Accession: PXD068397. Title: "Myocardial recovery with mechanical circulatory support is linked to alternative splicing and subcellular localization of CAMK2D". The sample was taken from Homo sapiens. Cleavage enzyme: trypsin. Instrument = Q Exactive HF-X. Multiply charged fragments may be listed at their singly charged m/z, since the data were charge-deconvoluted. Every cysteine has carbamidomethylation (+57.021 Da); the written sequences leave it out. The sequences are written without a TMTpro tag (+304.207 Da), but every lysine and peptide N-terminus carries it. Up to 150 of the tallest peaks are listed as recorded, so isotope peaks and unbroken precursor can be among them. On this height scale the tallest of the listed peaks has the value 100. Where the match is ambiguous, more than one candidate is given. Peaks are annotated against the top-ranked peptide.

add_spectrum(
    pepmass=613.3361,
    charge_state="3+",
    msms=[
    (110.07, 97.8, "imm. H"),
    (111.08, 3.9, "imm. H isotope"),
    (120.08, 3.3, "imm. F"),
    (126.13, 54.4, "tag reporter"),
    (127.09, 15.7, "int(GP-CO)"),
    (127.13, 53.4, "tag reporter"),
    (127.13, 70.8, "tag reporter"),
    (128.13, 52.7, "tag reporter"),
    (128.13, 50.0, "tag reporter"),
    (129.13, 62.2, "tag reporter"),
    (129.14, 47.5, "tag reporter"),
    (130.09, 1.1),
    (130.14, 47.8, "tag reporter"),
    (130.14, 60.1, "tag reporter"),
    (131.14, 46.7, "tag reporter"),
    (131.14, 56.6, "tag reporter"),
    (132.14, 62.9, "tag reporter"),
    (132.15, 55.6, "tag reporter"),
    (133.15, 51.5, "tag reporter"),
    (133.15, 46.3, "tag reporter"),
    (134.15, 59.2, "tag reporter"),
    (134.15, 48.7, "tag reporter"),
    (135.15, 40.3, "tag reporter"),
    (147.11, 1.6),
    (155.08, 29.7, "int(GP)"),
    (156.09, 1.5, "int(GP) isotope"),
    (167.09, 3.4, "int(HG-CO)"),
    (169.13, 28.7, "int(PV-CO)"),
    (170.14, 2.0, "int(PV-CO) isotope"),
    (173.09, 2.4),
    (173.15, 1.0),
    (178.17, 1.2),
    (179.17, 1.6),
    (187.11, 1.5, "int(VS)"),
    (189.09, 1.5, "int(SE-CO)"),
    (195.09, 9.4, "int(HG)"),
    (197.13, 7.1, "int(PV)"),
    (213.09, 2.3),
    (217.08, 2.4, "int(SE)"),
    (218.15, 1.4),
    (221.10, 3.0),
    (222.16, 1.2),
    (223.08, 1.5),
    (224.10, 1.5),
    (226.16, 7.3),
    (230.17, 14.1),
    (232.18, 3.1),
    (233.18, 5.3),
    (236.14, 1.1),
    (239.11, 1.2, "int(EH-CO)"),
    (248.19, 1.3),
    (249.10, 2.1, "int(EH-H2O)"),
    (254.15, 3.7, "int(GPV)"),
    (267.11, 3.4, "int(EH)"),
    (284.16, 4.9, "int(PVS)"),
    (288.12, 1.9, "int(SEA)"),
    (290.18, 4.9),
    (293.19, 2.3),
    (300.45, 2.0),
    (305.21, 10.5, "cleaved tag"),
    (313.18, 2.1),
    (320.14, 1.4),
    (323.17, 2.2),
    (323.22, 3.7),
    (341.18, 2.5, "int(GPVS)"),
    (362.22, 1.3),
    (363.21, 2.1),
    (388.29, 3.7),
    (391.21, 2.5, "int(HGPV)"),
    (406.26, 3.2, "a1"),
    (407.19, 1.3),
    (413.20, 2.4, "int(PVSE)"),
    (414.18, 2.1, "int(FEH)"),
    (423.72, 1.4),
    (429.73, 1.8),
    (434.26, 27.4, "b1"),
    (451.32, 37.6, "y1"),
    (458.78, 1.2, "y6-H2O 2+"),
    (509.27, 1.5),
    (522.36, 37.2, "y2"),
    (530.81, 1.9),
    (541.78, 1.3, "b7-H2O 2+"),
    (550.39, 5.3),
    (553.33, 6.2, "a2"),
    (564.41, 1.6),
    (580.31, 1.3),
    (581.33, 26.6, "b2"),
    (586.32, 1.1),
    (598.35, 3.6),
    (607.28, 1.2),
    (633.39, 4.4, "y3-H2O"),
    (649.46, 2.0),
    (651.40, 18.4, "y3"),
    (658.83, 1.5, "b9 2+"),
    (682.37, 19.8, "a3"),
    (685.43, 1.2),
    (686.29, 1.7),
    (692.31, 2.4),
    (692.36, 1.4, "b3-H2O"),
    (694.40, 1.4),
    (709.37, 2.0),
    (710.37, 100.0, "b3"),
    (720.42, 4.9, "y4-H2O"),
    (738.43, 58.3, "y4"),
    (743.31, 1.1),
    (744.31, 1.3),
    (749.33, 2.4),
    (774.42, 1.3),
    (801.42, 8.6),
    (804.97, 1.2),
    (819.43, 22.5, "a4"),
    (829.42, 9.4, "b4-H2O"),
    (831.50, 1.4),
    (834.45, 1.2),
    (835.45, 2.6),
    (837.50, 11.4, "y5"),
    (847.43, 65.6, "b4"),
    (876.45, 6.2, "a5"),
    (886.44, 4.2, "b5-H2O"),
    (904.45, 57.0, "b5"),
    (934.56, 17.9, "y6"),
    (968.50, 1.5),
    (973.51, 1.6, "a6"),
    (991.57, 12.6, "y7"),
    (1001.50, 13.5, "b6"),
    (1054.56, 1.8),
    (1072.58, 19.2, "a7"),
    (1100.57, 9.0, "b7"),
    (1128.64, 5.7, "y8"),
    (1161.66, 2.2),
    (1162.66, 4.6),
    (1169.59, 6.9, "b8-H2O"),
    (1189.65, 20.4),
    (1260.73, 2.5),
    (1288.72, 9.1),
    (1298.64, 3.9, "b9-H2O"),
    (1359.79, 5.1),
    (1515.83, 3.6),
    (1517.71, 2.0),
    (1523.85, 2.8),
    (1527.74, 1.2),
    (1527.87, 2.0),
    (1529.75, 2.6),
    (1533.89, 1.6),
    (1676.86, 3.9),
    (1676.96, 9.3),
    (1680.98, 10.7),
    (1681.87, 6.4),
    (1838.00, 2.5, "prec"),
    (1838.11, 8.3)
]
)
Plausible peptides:
#1 EFEHGPVSEAK: 99%
Error: -0.1 ppm
Matched intensity: 89%
Cleavages seen: 10 of 10
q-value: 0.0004
Species: Homo sapiens
Precursor neutral mass: 1836.986 Da
Stretches of unproven order: none